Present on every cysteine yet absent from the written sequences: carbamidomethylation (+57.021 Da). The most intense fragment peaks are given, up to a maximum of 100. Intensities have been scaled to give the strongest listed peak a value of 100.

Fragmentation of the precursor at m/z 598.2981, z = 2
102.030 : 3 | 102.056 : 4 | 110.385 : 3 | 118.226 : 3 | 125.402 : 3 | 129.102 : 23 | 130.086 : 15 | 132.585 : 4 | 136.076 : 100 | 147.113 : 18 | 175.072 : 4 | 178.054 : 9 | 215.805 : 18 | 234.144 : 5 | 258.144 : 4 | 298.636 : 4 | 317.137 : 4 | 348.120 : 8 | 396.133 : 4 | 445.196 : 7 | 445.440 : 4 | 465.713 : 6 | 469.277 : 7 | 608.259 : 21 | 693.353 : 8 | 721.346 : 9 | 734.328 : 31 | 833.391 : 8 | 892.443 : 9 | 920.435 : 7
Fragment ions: 147.113 (y1) | 317.137 (b2) | 445.196 (b3) | 608.259 (b4) | 721.346 (b5) | 920.435 (b7) | 129.102 (y1-H2O) | 130.086 (y1-NH3) | 258.144 (y2-H2O) | 892.443 (a7) | 102.056 (Imm-E) | 136.076 (Imm-Y)
Sequence: RCQYLQAEK (99%)
Matched intensity: 63% | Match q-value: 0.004 | Source protein: Myosin-9 (Myh9, Q8VDD5) | Residues: 930-938 | Species: Mus musculus | Measured neutral mass: 1194.582 Da | Peptide ends: one end was not made by the enzyme | Order taken from the database: R1-C2, Q6-A7

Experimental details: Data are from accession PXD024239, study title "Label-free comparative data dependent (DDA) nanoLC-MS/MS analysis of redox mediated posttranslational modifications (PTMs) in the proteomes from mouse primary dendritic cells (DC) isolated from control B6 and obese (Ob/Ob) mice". Species sampled: Mus musculus. For digestion, trypsin was used. The data come from Q Exactive HF.